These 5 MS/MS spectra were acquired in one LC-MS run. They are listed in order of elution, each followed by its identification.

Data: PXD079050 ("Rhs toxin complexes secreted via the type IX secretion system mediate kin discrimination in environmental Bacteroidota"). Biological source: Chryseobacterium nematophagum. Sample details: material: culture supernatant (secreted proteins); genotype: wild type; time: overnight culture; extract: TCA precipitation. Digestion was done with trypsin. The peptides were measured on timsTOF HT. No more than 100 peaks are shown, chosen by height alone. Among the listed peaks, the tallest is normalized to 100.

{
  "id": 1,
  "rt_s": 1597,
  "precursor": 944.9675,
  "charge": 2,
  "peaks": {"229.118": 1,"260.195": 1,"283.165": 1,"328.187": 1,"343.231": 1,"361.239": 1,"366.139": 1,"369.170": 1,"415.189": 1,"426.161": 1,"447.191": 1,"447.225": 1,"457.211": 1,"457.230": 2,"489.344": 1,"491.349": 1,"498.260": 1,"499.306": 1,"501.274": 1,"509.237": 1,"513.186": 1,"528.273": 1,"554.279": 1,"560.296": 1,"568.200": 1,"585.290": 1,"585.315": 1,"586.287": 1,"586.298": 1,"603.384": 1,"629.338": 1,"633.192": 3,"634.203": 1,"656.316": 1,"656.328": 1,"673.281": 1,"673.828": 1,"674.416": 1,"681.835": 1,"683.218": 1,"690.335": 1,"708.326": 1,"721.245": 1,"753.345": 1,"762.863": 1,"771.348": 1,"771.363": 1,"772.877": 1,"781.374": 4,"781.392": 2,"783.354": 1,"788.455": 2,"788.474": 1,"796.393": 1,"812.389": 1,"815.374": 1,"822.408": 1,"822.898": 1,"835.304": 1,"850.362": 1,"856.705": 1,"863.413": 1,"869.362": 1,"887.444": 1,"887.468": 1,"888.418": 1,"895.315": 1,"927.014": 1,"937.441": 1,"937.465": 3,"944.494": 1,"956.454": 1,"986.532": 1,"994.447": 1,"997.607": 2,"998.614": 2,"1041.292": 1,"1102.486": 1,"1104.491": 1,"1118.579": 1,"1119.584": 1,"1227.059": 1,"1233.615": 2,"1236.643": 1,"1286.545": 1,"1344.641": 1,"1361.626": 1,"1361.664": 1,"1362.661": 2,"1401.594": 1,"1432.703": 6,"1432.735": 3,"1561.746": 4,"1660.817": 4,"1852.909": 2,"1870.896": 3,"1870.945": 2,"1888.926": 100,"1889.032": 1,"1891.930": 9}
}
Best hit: DLVEAGADNTDNANKTLK, strong, 90%
Chemical formula: C77H129N23O32; Bonds covered: 14 of 17; Protein: DUF4270 family protein (D1632_15710, A0A3M7L9W1); Species: Chryseobacterium nematophagum; Precursor neutral mass: 1887.920 Da
Ions assigned:
1888.926 precursor
1432.703 y14
1660.817 y16
1561.746 y15
781.374 y15^2
788.455 y7
457.230 b4
1233.615 y11
1362.661 y13+i
528.273 b5
1361.664 y13
585.290 b6
656.328 b7
603.384 y5
489.344 y4
1119.584 y10+i
328.187 b3
229.118 b2
1118.579 y10
361.239 y3
887.444 y17^2
822.408 y16-NH3^2
772.877 y15-NH3^2
815.374 b16^2
986.532 y9-H2O
1344.641 y13-NH3
863.413 b17-NH3^2
771.348 b8
674.416 y6
343.231 y3-H2O
1286.545 b13
260.195 y2
586.298 b6+i
753.345 b8-H2O

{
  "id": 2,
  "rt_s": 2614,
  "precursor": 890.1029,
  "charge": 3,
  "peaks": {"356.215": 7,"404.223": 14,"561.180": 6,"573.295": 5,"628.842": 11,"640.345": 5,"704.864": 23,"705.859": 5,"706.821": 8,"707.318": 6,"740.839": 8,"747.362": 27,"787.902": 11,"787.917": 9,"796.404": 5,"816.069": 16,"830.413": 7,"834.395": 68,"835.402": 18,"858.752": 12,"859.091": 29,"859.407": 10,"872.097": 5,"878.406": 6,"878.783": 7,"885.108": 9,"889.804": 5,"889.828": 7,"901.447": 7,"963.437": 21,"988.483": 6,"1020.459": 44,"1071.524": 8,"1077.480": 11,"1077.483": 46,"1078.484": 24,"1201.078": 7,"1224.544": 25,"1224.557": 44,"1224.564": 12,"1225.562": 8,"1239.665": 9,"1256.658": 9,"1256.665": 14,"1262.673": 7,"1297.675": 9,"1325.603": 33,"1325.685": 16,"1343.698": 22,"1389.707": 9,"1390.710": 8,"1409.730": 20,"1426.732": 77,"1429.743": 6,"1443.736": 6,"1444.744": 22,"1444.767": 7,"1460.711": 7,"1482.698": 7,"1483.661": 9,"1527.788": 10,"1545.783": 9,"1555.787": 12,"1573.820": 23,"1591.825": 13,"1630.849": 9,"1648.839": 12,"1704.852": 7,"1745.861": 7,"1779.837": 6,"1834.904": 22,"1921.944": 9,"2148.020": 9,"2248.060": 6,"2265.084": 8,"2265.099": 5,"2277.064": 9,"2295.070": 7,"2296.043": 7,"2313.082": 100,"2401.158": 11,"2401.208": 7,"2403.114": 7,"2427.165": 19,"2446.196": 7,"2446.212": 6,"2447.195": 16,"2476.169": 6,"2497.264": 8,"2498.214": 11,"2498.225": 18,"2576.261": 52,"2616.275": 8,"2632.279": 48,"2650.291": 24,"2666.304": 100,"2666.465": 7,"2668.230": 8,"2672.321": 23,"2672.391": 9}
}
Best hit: ELIPLRGYENASTFGGESDDITQR, very strong, 99%
Chemical formula: C114H178N32O42; Bonds covered: 11 of 23; Protein: Outer membrane protein assembly factor BamA (bamA, A0A3M7TE86); Species: Chryseobacterium nematophagum; Precursor neutral mass: 2667.287 Da
Ions assigned:
2313.082 y21
1426.732 b13-H2O
834.395 y7
1020.459 y9
1325.603 y12
747.362 y6
1224.544 y11
1573.820 b14-H2O
1444.744 b13
1834.904 b17
1343.698 b12
963.437 y8
835.402 y7+i
1325.685 b12-H2O
1256.665 b11
404.223 y3
1591.825 b14
1648.839 b15
1077.480 y10
787.902 b14-NH3^2
628.842 b11^2
1483.661 y14
1921.944 b18
1630.849 b15-H2O
2265.084 b21
706.821 y13^2
356.215 b3
2295.070 y21-H2O
2296.043 y21-NH3
2476.169 b23-H2O
707.318 y13^2+i
2248.060 b21-NH3
796.404 b14^2

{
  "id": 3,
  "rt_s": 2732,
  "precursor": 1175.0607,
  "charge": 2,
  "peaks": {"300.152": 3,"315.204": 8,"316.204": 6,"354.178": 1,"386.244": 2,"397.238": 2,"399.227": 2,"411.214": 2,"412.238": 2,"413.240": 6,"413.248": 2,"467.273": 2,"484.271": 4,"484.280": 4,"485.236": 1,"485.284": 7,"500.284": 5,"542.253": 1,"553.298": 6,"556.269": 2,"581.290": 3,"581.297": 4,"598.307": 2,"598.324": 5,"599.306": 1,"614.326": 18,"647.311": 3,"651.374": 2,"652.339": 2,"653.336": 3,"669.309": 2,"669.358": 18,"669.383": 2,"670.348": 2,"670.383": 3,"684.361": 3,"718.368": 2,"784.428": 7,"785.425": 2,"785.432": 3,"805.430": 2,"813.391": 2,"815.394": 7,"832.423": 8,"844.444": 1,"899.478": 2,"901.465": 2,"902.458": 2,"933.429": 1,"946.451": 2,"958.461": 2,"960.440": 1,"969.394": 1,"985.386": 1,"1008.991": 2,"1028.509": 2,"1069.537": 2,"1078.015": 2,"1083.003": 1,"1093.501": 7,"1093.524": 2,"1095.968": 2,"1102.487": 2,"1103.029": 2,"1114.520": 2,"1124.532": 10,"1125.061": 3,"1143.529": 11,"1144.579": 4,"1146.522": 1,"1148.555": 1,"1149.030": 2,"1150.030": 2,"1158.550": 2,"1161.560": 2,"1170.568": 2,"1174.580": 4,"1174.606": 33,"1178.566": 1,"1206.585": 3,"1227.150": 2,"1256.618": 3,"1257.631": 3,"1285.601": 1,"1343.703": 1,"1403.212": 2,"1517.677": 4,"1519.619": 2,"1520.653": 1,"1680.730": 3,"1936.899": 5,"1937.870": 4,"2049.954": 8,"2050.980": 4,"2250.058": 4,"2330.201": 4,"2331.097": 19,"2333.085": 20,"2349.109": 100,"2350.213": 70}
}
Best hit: DLALANAYNM(+15.99)IDEDGINGGAPAK, very strong, 99%
Chemical formula: C99H157N27O37S; Bonds covered: 16 of 22; Protein: Streptolysin O (D1632_04105, A0A3M7LGB3); Species: Chryseobacterium nematophagum; Precursor neutral mass: 2348.107 Da
Ions assigned:
2349.109 precursor
669.358 b7
614.326 y7
1143.529 y12
315.204 y3
2049.954 y20
832.423 b8
815.394 b8-NH3
1093.501 b10
784.428 y9
413.240 b4
1936.899 y19
598.324 b6
500.284 y6
484.280 b5
1517.677 y15
1257.631 y13+i
785.432 y9+i
1206.585 b11
581.290 b6-NH3
1680.730 y16
1256.618 y13
300.152 b3
652.339 b7-NH3
386.244 y4
785.425 y9+i
1028.509 y11
946.451 b9
899.478 y10
960.440 y19-NH3^2
933.429 y18^2

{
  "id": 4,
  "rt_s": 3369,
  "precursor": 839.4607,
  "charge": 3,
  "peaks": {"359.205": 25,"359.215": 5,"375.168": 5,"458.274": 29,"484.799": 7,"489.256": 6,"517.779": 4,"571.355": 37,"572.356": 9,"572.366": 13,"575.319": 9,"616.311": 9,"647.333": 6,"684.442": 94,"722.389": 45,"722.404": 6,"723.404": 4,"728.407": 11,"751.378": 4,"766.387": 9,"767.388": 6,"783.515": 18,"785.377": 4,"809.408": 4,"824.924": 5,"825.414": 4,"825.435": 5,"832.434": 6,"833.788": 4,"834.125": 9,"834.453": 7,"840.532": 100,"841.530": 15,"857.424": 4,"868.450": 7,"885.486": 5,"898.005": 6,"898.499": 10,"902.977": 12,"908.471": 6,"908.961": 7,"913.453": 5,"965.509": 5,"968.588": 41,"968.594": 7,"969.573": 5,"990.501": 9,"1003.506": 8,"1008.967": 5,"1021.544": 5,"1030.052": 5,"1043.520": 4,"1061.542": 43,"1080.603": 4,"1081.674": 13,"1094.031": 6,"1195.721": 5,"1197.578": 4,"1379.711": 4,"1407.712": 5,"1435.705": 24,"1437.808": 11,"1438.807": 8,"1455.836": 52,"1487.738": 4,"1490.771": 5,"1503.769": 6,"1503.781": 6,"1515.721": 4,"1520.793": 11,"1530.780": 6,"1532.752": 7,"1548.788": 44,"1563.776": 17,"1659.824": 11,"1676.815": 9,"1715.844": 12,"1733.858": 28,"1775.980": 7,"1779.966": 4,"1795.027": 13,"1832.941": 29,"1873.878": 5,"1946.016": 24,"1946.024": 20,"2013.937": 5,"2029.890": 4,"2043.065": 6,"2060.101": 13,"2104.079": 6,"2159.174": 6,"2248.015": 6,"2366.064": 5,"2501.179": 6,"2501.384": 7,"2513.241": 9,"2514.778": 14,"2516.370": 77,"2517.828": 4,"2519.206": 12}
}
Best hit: FKAFDLPNGAPYNLQGVIIVPSR, very strong, 99%
Chemical formula: C118H182N30O31; Bonds covered: 11 of 22; Protein: Uncharacterized protein (D1632_15750, A0A3M7LAF3); Species: Chryseobacterium nematophagum; Precursor neutral mass: 2515.360 Da
Ions assigned:
684.442 y6
2516.370 precursor
1455.836 y13
722.389 b6
1548.788 b14
1061.542 b10
968.588 y9
571.355 y5
458.274 y4
1832.941 b17
1733.858 b16
359.205 y3
1435.705 b13
1946.016 b18
783.515 y7
1081.674 y10
1715.844 b16-H2O
1520.793 a14
1659.824 b15-NH3
1437.808 y13-H2O
898.499 y17^2+i
990.501 b9
766.387 b14-NH3^2
616.311 PYNLQ internal
572.356 y5+i
1438.807 y13-H2O+i
484.799 y9^2
898.005 y17^2
1530.780 b14-H2O
908.471 b17-NH3^2
1030.052 b19^2
375.168 PYN internal
1195.721 y11
1407.712 a13
1021.544 b19-NH3^2
1043.520 b10-H2O

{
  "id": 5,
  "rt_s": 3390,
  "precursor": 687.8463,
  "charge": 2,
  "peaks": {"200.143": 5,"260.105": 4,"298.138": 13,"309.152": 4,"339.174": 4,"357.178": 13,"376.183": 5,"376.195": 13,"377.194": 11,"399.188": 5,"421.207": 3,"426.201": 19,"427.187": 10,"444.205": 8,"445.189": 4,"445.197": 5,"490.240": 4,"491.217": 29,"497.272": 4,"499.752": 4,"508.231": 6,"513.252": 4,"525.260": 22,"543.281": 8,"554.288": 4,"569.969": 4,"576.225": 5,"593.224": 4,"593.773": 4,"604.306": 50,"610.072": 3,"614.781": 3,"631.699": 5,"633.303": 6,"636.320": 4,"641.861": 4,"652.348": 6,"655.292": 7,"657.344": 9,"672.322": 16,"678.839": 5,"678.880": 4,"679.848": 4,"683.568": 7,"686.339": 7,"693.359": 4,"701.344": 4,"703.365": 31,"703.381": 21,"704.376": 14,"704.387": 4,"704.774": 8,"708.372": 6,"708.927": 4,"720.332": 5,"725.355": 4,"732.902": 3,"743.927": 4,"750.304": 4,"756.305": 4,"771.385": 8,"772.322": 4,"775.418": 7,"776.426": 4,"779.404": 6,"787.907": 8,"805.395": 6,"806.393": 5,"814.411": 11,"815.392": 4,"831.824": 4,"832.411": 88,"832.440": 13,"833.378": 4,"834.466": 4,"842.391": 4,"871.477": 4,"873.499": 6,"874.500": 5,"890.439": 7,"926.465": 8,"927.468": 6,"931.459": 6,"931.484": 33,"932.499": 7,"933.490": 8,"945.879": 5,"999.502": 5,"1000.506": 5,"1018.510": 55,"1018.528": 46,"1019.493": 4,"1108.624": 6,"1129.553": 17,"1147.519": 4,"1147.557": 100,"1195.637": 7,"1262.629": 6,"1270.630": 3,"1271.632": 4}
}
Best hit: NIESVEVIDGSGR, very strong, 99%
Chemical formula: C56H95N17O23; Bonds covered: 8 of 12; Protein: T9SS C-terminal target domain-containing protein (D1632_04965, A0A3M7LFJ5); Species: Chryseobacterium nematophagum; Precursor neutral mass: 1373.678 Da
Ions assigned:
1147.557 y11
832.411 y8
1018.510 y10
604.306 y6
931.484 y9
491.217 y5
525.260 b5-H2O
703.381 y7
426.201 b4-H2O
1129.553 y11-H2O
672.322 b6
357.178 b3
376.195 y4
814.411 y8-H2O
427.187 b4-NH3
444.205 b4
771.385 b7
543.281 b5
655.292 b6-NH3
1000.506 y10-H2O
200.143 a2
678.839 precursor-H2O^2
999.502 b9
704.387 y7+i
815.392 y8-NH3